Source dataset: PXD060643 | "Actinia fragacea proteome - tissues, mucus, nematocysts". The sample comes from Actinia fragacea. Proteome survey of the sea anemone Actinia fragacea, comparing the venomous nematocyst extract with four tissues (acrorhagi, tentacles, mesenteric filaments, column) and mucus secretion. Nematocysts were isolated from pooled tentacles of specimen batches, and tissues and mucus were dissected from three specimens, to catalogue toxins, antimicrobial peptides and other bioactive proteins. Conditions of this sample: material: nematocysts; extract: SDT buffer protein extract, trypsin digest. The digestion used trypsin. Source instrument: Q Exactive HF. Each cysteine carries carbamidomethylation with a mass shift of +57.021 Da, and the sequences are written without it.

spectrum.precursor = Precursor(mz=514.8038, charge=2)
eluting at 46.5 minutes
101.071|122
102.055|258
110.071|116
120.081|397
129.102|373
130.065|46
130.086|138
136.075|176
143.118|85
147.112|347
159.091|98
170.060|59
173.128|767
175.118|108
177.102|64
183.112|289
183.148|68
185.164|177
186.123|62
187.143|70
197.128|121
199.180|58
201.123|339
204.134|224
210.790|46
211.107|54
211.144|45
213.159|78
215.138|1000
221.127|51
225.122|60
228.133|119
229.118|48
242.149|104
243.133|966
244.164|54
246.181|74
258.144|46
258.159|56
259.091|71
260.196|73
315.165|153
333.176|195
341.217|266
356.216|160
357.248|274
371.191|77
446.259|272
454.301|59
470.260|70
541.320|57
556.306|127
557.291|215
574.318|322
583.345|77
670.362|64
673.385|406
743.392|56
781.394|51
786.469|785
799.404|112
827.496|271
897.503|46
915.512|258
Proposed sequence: LELVQLEGK (confident, 99%)
PTMs: none
Precursor error: +1.6 ppm
Matched intensity: 63%
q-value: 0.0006
Stretches of unproven order: none
Identified fragments:
215.138 → a2
243.133 → b2
786.469 → y7
673.385 → y6
129.102 → y1-H2O
147.112 → y1
574.318 → y5
446.259 → y4
341.217 → int. LVQ
915.512 → y8
102.055 → Imm-E
204.134 → y2
557.291 → y5-NH3
333.176 → y3
185.164 → int. LV-CO
356.216 → b3
315.165 → y3-H2O
130.086 → y1-NH3
556.306 → y5-H2O
101.071 → Imm-Q
228.133 → int. VQ
242.149 → int. QL
213.159 → int. LV
583.345 → b5
371.191 → int. QLE
470.260 → int. ELVQ
186.123 → y2-H2O
225.122 → b2-H2O
454.301 → int. LVQL
897.503 → y8-H2O